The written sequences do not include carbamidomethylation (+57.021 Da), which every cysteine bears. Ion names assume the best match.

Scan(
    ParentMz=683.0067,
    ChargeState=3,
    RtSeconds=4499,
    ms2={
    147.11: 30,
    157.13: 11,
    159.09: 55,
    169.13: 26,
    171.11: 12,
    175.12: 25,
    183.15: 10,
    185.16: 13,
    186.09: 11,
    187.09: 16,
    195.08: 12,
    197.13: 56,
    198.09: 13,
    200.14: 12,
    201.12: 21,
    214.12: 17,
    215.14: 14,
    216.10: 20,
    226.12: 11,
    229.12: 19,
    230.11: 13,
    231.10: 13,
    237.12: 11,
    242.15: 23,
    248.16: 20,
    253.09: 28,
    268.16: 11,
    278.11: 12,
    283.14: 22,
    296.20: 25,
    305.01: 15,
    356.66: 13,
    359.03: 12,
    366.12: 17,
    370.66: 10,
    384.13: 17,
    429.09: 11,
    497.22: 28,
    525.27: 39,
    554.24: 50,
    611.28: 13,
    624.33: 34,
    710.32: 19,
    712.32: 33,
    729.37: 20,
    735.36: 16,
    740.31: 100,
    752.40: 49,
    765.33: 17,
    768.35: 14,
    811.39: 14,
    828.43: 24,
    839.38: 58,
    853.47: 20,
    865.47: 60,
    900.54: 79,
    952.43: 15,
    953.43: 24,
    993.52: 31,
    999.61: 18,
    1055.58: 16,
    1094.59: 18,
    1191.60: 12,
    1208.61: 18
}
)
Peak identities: 147.11 is y1+; 159.09 is immonium W; 171.11 is LG internal; 198.09 is NT-H2O internal; 214.12 is VN internal; 216.10 is NT internal; 230.11 is TQ internal; 242.15 is QL internal; 248.16 is y2+; 253.09 is b2+; 278.11 is NY internal; 366.12 is b3-H2O+; 370.66 is b6++; 384.13 is b3+; 497.22 is b4+; 525.27 is y4+; 554.24 is b5+; 624.33 is y5+; 712.32 is a6+; 735.36 is y6-NH3+; 740.31 is b6+; 752.40 is y6+; 811.39 is a7+; 839.38 is b7+; 865.47 is y7+; 953.43 is b8+; 993.52 is y8+; 1094.59 is y9+; 1191.60 is y10-NH3+; 1208.61 is y10+
Assignment: HDMLGWVNTQLQVNYTK (prob. 0.99)
Modified residues: none | Theoretical neutral mass: 2045.9993 Da | Matched intensity: 57% | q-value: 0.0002

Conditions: For digestion, trypsin was used. Note that the data were acquired on Q Exactive HF-X with HCD fragmentation.